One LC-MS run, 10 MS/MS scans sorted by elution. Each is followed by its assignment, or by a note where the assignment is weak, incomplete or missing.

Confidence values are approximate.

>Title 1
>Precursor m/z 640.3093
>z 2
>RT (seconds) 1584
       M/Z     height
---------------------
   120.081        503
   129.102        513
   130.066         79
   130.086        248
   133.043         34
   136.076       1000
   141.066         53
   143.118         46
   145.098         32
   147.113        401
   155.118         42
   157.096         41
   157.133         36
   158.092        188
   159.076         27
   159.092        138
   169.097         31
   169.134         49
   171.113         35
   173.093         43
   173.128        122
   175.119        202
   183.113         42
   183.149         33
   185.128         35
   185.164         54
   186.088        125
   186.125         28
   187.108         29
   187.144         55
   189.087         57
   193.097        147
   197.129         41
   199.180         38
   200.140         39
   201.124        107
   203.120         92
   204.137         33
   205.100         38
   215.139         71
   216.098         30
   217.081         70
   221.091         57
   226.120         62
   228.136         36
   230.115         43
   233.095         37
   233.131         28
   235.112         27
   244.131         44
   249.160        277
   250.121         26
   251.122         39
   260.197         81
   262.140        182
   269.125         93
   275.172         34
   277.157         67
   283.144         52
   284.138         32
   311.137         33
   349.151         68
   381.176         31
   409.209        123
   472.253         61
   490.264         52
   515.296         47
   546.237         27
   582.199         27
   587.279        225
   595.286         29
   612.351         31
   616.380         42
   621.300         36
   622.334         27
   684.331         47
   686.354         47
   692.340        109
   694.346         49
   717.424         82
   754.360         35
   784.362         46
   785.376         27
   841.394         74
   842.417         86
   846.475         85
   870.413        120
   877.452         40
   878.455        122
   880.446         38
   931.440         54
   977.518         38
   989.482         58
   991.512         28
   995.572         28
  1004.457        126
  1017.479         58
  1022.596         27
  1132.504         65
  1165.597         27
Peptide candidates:
1. DTVRDPWFDK picked at isotope +1 99%
Chemical formula: C58H83N15O18
Matched intensity: 37%
Stretches of unproven order: D1-T2, V3-R4
Identified fragments: {"129.10": "y1-H2O", "120.08": "imm F", "147.11": "y1", "130.09": "y1-NH3", "587.28": "b5", "262.14": "y2", "159.09": "imm W", "409.21": "y3", "870.41": "b7", "692.34": "y5", "842.42": "a7", "217.08": "b2", "1132.50": "b9", "472.25": "b4", "989.48": "a8", "1017.48": "b8", "189.09": "a2", "684.33": "b6", "244.13": "y2-H2O", "595.29": "y4", "546.24": "int DPWF"}

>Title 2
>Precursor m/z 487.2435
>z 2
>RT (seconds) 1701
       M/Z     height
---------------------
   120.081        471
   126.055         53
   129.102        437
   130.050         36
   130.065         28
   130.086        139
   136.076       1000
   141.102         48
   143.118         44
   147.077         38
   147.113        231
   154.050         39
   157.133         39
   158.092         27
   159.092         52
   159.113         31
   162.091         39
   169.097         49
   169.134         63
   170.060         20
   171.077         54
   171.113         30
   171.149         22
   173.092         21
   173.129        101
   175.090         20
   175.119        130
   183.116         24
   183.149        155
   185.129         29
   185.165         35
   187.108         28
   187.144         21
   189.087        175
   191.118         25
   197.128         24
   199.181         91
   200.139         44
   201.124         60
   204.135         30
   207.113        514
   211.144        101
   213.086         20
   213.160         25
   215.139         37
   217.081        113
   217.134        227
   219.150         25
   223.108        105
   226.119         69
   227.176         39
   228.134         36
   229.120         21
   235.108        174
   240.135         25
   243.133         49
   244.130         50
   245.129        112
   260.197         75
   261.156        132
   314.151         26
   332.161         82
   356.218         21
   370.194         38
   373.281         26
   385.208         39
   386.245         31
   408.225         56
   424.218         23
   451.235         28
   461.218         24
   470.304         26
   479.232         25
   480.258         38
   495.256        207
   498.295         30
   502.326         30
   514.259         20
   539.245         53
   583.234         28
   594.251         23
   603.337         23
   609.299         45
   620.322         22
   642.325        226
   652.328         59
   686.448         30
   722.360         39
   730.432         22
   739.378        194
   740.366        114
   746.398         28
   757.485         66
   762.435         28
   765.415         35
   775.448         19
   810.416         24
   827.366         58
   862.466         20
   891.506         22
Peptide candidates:
1. YAPFSFNK 99%
Chemical formula: C48H64N10O12
Matched intensity: 58%
Cleavage: one end was not made by the enzyme
Stretches of unproven order: none
Identified fragments: {"136.08": "imm Y", "207.11": "a2", "120.08": "imm F", "129.10": "y1-H2O", "147.11": "y1", "217.13": "int PF-CO", "642.33": "y5", "495.26": "y4", "739.38": "y6", "235.11": "b2", "130.09": "y1-NH3", "261.16": "y2", "245.13": "int PF", "332.16": "b3", "827.37": "b7", "408.23": "y3", "244.13": "y2-NH3", "169.10": "int AP", "141.10": "int AP-CO", "370.19": "y6 2+", "451.24": "a4", "314.15": "b3-H2O", "479.23": "b4", "810.42": "y7", "461.22": "b4-H2O"}

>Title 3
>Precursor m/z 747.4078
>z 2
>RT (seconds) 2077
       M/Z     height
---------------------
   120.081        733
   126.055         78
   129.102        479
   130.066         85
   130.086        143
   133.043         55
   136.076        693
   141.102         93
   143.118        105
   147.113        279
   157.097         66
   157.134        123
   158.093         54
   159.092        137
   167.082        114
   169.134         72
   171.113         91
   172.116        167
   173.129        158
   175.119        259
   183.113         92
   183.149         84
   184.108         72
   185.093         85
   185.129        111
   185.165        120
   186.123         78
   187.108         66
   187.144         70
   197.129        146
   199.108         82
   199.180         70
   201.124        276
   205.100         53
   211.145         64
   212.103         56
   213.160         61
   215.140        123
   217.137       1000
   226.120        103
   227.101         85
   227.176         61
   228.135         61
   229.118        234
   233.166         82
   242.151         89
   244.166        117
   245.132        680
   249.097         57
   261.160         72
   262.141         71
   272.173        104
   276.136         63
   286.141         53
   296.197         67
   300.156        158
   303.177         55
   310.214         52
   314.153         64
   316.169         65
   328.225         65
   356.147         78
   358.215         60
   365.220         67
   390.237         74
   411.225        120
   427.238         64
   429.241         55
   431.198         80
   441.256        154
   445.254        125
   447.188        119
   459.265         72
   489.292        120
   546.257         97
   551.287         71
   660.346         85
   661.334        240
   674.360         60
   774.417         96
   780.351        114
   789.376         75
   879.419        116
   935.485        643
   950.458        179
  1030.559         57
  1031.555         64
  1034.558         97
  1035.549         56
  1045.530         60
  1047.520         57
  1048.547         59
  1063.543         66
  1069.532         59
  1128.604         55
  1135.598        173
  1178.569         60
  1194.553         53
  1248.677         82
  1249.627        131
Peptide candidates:
1. MLITVPSFDVKDK picked at isotope +1 99%
Chemical formula: C68H113N15O20S
Matched intensity: 38%
Stretches of unproven order: M1-L2, P6-V10
Identified fragments: {"217.14": "a2", "120.08": "imm F", "245.13": "b2", "935.49": "y8", "129.10": "y1-H2O", "147.11": "y1", "1135.60": "y10", "441.26": "b4-H2O", "130.09": "y1-NH3", "447.19": "int PSFD", "546.26": "int PSFDV", "1034.56": "y9", "1248.68": "y11", "390.24": "y3", "459.27": "b4", "262.14": "y2", "328.23": "int LIT", "358.22": "b3", "310.21": "int LIT-H2O"}

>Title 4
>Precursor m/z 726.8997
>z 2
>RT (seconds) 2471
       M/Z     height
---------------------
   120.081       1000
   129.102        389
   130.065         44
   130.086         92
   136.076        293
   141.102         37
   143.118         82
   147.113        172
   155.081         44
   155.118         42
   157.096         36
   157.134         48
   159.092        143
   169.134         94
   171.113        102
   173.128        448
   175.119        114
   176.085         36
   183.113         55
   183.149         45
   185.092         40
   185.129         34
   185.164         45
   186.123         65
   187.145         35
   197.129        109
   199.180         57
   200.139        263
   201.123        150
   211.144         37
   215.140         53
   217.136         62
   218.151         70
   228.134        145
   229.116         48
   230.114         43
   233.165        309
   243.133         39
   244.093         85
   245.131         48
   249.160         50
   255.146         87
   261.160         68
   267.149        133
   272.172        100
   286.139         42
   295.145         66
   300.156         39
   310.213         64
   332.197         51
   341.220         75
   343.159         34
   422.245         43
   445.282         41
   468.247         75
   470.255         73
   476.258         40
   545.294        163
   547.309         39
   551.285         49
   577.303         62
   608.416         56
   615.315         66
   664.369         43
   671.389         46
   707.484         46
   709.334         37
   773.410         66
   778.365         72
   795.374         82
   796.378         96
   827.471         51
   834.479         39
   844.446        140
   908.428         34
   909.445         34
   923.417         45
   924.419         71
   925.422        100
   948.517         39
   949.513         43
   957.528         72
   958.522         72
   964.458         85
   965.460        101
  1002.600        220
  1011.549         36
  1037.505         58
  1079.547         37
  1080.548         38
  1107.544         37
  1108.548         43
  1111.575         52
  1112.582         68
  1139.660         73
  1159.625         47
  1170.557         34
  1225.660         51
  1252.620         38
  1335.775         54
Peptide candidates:
1. NLLYNGLIEAGFK picked at isotope +1 85%
2. another sequence or form 15%
Chemical formula: C68H106N16O19
Matched intensity: 32%
Stretches of unproven order: N1-L2, G6-L7, A10-F12
Identified fragments: {"120.08": "imm F", "129.10": "y1-H2O", "136.08": "imm Y", "200.14": "a2", "147.11": "y1", "228.13": "b2", "130.09": "y1-NH3", "341.22": "b3", "1112.58": "y10 iso1", "1111.58": "y10", "551.29": "y5", "422.25": "y4", "949.51": "y9 iso1", "664.37": "y6", "834.48": "y8", "948.52": "y9"}

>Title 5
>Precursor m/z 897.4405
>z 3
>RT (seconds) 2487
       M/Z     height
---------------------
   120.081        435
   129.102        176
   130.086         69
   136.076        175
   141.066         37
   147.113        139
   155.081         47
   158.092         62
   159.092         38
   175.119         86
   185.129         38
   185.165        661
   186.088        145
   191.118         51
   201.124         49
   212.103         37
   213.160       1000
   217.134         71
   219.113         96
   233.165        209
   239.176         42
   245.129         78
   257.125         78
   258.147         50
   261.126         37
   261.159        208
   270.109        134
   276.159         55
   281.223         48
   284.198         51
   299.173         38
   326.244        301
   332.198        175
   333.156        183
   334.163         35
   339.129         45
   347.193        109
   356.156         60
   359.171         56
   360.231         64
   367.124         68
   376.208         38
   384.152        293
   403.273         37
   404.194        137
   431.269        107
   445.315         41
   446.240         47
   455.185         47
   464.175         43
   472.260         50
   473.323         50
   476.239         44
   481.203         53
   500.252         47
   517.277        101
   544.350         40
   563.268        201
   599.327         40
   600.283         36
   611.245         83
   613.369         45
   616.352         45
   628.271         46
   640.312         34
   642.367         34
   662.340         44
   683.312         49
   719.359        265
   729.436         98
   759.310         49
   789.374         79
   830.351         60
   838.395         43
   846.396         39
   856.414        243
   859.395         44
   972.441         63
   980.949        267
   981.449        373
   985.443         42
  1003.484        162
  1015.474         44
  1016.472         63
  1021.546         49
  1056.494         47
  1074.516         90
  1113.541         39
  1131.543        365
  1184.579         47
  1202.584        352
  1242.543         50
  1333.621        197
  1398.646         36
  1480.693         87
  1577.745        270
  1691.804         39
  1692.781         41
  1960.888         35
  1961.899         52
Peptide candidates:
1. LVIFANAPGDNPFMAGAFHGVSEAEK picked at isotope +1 99%
Chemical formula: C122H181N31O36S
Matched intensity: 80%
Stretches of unproven order: L1-V2, F4-A5, P8-D10
Identified fragments: {"213.16": "b2", "185.17": "a2", "120.08": "imm F", "981.45": "y19 2+ iso1", "1131.54": "y11", "1202.58": "y12", "326.24": "b3", "384.15": "int PGDN", "1577.75": "y15", "980.95": "y19 2+", "719.36": "y7", "856.41": "y8", "233.17": "int IF-CO", "261.16": "int IF", "563.27": "y5", "1333.62": "y13", "333.16": "int FAN", "129.10": "y1-H2O", "332.20": "int IFA", "1003.48": "y9", "186.09": "int AN", "147.11": "y1", "404.19": "int FANA", "270.11": "int PGD", "347.19": "y3", "431.27": "int VIFA", "729.44": "b7", "219.11": "int FA", "1074.52": "y10", "1480.69": "y14", "789.37": "y15 2+", "257.13": "int ANA", "245.13": "int PF", "217.13": "int PF-CO", "130.09": "y1-NH3", "360.23": "int VIF", "1016.47": "y20 2+", "972.44": "y19-NH3 2+", "158.09": "int AN-CO", "359.17": "int NPF", "276.16": "y2", "481.20": "int PGDNP", "1961.90": "y19 iso1", "191.12": "int FA-CO", "258.15": "y2-H2O", "1184.58": "y12-H2O", "446.24": "int IFAN", "155.08": "int PG", "628.27": "int PGDNPF", "476.24": "y4", "662.34": "y6", "544.35": "b5", "846.40": "y16 2+", "1113.54": "y11-H2O", "212.10": "int NP", "1960.89": "y19"}

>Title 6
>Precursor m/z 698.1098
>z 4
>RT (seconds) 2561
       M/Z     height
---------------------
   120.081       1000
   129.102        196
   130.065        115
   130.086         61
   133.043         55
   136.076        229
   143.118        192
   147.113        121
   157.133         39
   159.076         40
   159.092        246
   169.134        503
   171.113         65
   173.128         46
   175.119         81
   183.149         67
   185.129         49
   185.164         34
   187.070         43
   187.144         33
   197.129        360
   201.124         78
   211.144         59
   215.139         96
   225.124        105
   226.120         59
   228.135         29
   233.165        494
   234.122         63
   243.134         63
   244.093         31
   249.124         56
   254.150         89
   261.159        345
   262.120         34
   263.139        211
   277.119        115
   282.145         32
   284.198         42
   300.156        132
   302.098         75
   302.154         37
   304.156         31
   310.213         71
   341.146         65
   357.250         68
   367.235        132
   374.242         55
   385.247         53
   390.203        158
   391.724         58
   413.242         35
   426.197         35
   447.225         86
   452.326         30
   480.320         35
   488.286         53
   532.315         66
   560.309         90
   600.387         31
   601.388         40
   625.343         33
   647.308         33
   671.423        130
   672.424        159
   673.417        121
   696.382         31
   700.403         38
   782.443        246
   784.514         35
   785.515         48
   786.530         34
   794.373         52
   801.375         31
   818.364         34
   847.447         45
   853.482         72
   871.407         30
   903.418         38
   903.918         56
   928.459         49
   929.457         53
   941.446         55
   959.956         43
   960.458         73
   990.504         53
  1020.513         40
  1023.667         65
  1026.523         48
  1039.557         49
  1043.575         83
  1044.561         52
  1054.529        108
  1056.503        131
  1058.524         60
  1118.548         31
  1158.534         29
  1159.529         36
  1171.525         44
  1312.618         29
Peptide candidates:
1. IFELGIPVLGIC[Carbamidomethyl]YGHQFM[Oxidation]AHNLGGK picked at isotope +2 99%
Chemical formula: C128H195N33O33S2
Matched intensity: 41%
Stretches of unproven order: I1-F2, L4-G5, I6-V8, G10-I11, C12-Y13, G14-H15, Q16-M18, L22-G24
Identified fragments: {"120.08": "imm F", "233.17": "a2", "261.16": "b2", "136.08": "imm Y", "129.10": "y1-H2O", "390.20": "b3", "367.24": "int GIPV", "300.16": "int ELG", "147.11": "y1", "560.31": "b5", "447.23": "int FELG", "960.46": "y17 2+ iso1", "310.21": "int IPV", "532.32": "a5", "130.09": "y1-NH3", "903.92": "y16 2+ iso1", "374.24": "y4", "133.04": "imm C(cam)", "488.29": "y5", "959.96": "y17 2+", "284.20": "int LGI", "903.42": "y16 2+", "480.32": "int PVLGI", "413.24": "int ELGI", "818.36": "y14 2+", "625.34": "y6", "282.15": "int ELG-H2O", "1118.55": "y10", "696.38": "y7", "1312.62": "y12", "228.14": "int LGG"}

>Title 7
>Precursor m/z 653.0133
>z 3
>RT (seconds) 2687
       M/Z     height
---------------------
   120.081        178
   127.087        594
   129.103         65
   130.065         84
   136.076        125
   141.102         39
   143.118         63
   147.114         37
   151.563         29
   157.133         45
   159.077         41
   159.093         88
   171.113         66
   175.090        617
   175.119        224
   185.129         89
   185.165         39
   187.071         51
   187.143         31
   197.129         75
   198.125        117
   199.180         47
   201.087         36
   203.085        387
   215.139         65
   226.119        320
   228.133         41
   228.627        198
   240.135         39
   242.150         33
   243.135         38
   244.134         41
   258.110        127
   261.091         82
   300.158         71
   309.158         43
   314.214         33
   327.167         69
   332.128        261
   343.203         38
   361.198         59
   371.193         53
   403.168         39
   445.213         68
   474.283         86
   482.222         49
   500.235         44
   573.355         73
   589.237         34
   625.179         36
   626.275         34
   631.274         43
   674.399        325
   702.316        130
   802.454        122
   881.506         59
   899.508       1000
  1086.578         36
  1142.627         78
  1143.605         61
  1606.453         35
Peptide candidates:
1. GME[Methyl]IADALGSVPQTVLWR 50%
2. another sequence or form 50%
Identified fragments: {"899.51": "y7", "674.40": "y5", "332.13": "b3", "175.12": "y1", "702.32": "b7", "258.11": "int ADA", "802.45": "y6", "159.09": "imm W", "474.28": "y3", "1142.63": "y10", "573.36": "y4", "300.16": "int IAD", "327.17": "int PQT", "445.21": "b4", "361.20": "y2", "881.51": "y7-H2O", "371.19": "int IADA", "631.27": "b6", "309.16": "int PQT-H2O", "242.15": "int ALG"}

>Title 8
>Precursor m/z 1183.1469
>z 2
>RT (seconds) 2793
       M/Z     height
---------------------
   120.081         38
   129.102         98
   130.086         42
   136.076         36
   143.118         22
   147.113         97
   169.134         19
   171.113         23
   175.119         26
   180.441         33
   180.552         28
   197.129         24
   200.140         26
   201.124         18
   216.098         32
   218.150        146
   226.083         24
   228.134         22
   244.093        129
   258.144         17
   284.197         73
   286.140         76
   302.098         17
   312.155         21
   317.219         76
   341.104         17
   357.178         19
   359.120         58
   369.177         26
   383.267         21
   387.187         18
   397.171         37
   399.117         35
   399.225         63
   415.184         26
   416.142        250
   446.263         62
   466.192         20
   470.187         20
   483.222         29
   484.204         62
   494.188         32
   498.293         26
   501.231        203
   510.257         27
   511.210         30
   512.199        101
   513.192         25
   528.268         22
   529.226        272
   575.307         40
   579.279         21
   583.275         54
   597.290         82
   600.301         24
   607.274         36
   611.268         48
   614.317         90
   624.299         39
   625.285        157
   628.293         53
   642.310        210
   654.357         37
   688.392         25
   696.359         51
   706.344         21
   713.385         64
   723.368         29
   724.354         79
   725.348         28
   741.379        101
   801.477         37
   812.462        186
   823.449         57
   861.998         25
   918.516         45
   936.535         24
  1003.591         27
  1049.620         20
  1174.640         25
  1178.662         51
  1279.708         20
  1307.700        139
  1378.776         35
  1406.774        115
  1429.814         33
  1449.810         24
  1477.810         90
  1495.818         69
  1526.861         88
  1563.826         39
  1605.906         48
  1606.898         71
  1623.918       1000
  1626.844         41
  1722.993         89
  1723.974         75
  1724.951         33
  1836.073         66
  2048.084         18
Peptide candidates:
1. NEDGILVPPPLRFDILEEVAK picked at isotope +1 99%
Chemical formula: C108H174N26O33
Matched intensity: 71%
Stretches of unproven order: N1-E2, P10-D14
Identified fragments: {"1623.92": "y14", "529.23": "b5", "416.14": "b4", "642.31": "b6", "501.23": "a5", "812.46": "y14 2+", "625.29": "b6-NH3", "218.15": "y2", "244.09": "b2", "512.20": "b5-NH3", "741.38": "b7", "129.10": "y1-H2O", "147.11": "y1", "614.32": "a6", "1722.99": "y15", "1526.86": "y13", "724.35": "b7-NH3", "317.22": "y3", "286.14": "int DGI", "284.20": "int GIL", "1606.90": "y14-NH3", "1836.07": "y16", "713.39": "a7", "399.23": "int DGIL", "446.26": "y4", "359.12": "b3", "1605.91": "y14-H2O", "130.09": "y1-NH3", "575.31": "y5", "1563.83": "b14", "624.30": "b6-H2O", "120.08": "imm F", "801.48": "y7", "399.12": "b4-NH3", "1429.81": "y12", "216.10": "a2", "511.21": "b5-H2O", "723.37": "b7-H2O", "1003.59": "y18 2+", "415.18": "int EDGI", "200.14": "y2-H2O", "862.00": "y15 2+", "688.39": "y6", "226.08": "b2-H2O", "197.13": "int VP", "171.11": "int GI", "143.12": "int GI-CO", "383.27": "int GILV", "169.13": "int VP-CO", "201.12": "y2-NH3", "2048.08": "b18", "341.10": "b3-H2O", "302.10": "int EDG"}

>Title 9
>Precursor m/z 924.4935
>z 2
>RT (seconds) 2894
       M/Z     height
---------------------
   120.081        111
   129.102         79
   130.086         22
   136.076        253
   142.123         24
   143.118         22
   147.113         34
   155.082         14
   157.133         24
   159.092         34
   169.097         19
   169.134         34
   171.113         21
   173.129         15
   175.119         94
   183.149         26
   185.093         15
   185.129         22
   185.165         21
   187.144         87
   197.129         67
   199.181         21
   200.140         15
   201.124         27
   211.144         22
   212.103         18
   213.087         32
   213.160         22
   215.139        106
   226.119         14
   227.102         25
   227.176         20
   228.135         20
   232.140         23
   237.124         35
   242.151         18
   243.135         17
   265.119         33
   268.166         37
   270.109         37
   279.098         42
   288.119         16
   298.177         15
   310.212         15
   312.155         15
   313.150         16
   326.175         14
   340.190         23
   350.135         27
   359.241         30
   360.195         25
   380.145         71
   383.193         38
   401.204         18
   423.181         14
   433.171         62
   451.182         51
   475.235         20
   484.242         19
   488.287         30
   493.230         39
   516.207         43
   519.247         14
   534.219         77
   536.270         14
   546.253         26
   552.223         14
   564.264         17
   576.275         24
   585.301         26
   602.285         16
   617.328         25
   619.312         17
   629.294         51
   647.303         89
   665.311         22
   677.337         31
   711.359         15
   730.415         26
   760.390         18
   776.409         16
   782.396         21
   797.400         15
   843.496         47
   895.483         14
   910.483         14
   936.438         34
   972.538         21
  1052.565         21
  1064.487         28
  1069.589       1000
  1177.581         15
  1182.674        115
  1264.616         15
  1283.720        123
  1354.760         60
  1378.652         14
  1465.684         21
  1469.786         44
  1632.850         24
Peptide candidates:
1. ITYDATIPELLEEAIR picked at isotope +1 99%
Chemical formula: C83H135N19O28
Matched intensity: 67%
Stretches of unproven order: I1-T2, A14-I15
Identified fragments: {"1069.59": "y9", "136.08": "imm Y", "1283.72": "y11", "1182.67": "y10", "215.14": "b2", "175.12": "y1", "647.30": "b6-H2O", "187.14": "a2", "380.15": "int TYD", "197.13": "b2-H2O", "1354.76": "y12", "451.18": "int TYDA", "843.50": "y7", "1469.79": "y13", "279.10": "int YD", "493.23": "b4", "270.11": "int DAT-H2O", "237.12": "int TY-CO", "265.12": "int TY", "488.29": "y4", "359.24": "y3", "350.14": "int YDA", "730.42": "y6", "183.15": "int IP-CO", "546.25": "b5-H2O", "360.20": "b3-H2O", "227.10": "int PE", "617.33": "y5", "157.13": "int AI-CO", "1632.85": "y14", "340.19": "int IPE", "665.31": "b6", "185.13": "int AI", "211.14": "int IP", "1052.57": "y9-NH3", "972.54": "y8", "199.18": "int LL-CO", "227.18": "int LL", "401.20": "int DATI", "760.39": "b7-H2O", "564.26": "b5", "243.14": "int EL", "288.12": "int DAT", "711.36": "int PELLEE", "536.27": "a5"}

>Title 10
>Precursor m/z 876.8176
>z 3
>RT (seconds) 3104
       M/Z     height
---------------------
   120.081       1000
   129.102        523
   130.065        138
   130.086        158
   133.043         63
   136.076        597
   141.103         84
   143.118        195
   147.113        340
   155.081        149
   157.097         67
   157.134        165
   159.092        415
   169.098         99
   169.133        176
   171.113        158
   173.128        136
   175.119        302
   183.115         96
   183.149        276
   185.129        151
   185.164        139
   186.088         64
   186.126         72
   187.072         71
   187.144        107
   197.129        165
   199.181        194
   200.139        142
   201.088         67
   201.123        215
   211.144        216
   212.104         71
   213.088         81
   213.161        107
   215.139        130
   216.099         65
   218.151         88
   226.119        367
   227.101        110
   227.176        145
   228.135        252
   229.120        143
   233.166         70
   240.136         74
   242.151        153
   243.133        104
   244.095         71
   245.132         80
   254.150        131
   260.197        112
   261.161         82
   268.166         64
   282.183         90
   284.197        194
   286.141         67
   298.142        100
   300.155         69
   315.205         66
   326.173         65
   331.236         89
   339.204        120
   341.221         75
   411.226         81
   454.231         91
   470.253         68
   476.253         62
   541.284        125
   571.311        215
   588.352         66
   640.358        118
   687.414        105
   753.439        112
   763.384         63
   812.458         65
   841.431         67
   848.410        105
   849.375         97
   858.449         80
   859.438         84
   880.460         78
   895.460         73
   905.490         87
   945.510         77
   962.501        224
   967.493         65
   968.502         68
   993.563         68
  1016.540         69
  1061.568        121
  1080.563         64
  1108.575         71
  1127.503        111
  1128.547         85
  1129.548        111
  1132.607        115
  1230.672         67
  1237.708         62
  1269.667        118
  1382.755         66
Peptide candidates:
1. GKGELLSIGDDIAIIAVGSMVQEAIK picked at isotope +1 90%
Chemical formula: C115H199N29O38S
Matched intensity: 21%
Stretches of unproven order: G1-K2, G3-A13, S19-M20, V21-E23
Identified fragments: {"129.10": "y1-H2O", "226.12": "b3-NH3", "147.11": "y1", "962.50": "y9", "571.31": "y5-NH3", "130.09": "y1-NH3", "1061.57": "y10", "1269.67": "b13", "1132.61": "y11", "260.20": "y2", "687.41": "y6", "169.10": "b2-NH3", "331.24": "y3", "905.49": "y8", "186.13": "b2", "1382.76": "b14"}

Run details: Protease for the digest: trypsin. Instrument = Q Exactive HF; fragmentation = HCD.